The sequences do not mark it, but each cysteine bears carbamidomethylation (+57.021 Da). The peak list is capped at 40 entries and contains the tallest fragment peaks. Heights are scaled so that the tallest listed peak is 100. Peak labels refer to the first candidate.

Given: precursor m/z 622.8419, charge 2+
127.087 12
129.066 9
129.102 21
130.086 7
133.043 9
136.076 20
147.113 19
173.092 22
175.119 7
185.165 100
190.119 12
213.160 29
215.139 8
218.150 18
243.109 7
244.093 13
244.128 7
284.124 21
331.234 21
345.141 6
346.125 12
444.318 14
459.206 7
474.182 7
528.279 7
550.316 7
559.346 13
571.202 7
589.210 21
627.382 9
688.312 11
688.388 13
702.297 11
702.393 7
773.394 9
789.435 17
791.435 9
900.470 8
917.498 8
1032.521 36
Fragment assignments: y1 147.11 | y2 218.15 | y3 331.23 | y4 444.32 | y5 559.35 | y6 688.39 | y7 789.44 | y8 917.50 | y9 1032.52 | b2 213.16 | y1-H2O 129.10 | y1-NH3 130.09 | y8-NH3 900.47 | a2 185.17 | internal DQ 244.09 | internal DQT 345.14 | internal TED 346.13 | internal TEDI 459.21 | internal DQTE 474.18
Leading candidate: LVDQTEDILAK - 99%
Modified residues: none | Precursor error: +2.6 ppm | Share of listed intensity explained: 62% | Bond coverage: 9 of 10 | Protein: Hydroxyacyl-coenzyme A dehydrogenase, mitochondrial (HADH, Q16836) | Measured neutral mass: 1243.669 Da

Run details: Sample: Homo sapiens. Sample details: clinical group: histologically normal; time: adult; material: monocytes; extract: basic reversed-phase peptide fractionation; method: basic reversed-phase fractionation, LTQ Orbitrap Elite; fraction: 16. The method of fragmentation was HCD.